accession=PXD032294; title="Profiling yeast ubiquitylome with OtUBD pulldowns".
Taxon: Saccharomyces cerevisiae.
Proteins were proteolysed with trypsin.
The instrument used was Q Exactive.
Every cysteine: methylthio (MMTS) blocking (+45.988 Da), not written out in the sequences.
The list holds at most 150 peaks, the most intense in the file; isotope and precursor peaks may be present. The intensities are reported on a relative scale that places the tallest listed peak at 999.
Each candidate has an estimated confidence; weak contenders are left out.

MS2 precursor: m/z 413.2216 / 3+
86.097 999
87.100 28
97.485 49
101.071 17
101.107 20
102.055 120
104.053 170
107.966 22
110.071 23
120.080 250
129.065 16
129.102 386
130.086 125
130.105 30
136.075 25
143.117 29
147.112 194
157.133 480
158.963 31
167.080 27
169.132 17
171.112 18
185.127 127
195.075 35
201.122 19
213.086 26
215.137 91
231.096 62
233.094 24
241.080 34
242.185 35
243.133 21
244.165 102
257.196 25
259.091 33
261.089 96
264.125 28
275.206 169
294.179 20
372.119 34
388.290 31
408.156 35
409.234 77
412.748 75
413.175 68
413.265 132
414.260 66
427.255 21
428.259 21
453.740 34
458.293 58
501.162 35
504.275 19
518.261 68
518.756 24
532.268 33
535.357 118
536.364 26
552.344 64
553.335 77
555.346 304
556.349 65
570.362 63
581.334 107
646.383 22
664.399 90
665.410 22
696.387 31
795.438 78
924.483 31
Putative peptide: ALEEMEFIKK
P(correct): 0.99
Error: +0.5 ppm
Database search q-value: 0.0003
Taxon: Saccharomyces cerevisiae
Annotated peaks: {"86.097": "imm L/I", "87.100": "imm L/I isotope", "101.107": "imm K", "102.055": "imm E", "104.053": "imm M", "120.080": "imm F", "129.102": "y1-H2O", "130.086": "y1-NH3", "130.105": "y1-H2O isotope", "147.112": "y1", "157.133": "a2", "185.127": "b2", "215.137": "int LE-CO", "231.096": "int EE-CO", "233.094": "int EM-CO", "241.080": "int EE-H2O", "242.185": "int IK", "243.133": "int LE", "257.196": "y2-H2O", "259.091": "int EE", "261.089": "int EM", "275.206": "y2", "388.290": "y3", "408.156": "int MEF", "453.740": "y7-H2O²⁺", "518.261": "y8-H2O²⁺", "518.756": "y8-NH3²⁺", "535.357": "y4", "536.364": "y4 isotope", "646.383": "y5-H2O", "664.399": "y5", "795.438": "y6", "924.483": "y7"}